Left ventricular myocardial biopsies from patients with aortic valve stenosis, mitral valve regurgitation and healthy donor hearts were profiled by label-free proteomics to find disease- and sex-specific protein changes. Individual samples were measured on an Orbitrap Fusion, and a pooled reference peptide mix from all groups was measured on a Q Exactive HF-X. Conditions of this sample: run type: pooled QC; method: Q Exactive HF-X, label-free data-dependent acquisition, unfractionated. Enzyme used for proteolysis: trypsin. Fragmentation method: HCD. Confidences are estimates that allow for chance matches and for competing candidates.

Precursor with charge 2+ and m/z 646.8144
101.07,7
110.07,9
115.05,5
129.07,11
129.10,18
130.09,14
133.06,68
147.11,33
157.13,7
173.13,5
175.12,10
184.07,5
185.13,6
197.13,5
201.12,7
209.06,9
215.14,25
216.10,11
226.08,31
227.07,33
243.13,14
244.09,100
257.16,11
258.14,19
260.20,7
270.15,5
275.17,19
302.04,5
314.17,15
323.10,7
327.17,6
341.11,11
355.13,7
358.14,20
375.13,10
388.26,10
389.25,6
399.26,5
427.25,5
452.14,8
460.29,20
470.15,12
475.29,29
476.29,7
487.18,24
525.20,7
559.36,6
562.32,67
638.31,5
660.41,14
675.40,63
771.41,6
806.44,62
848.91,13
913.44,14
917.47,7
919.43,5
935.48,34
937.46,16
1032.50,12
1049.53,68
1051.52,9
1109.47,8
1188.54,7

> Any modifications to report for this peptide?
None to report.

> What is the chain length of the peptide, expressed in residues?
The peptide is 11 residues long.

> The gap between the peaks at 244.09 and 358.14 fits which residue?
The observed gap, 114.05, agrees with the residue mass of asparagine (N), 114.04.

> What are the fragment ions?
m/z 101.07: imm(Q)
m/z 129.10: y1-H2O
m/z 130.09: y1-NH3
m/z 147.11: y1
m/z 173.13: LS-CO internal
m/z 201.12: LS internal
m/z 216.10: a2
m/z 226.08: b2-H2O
m/z 227.07: b2-NH3
m/z 244.09: b2
m/z 257.16: y2-H2O
m/z 258.14: y2-NH3
m/z 275.17: y2
m/z 341.11: b3-NH3
m/z 358.14: b3
m/z 375.13: NEM internal
m/z 388.26: y3
m/z 470.15: b4-NH3
m/z 475.29: y4
m/z 487.18: b4
m/z 562.32: y5
m/z 675.40: y6
m/z 806.44: y7
m/z 917.47: y8-H2O
m/z 935.48: y8
m/z 1032.50: y9-NH3
m/z 1049.53: y9

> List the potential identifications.
* DQNEMLSSLQK	99%

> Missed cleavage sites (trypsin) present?
No.

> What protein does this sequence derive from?
Dystrophin (DMD, P11532), residues 592 to 602.

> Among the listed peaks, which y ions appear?
y1, y2, y3, y4, y5, y6, y7, y8 and y9.

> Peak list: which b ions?
b2, b3 and b4.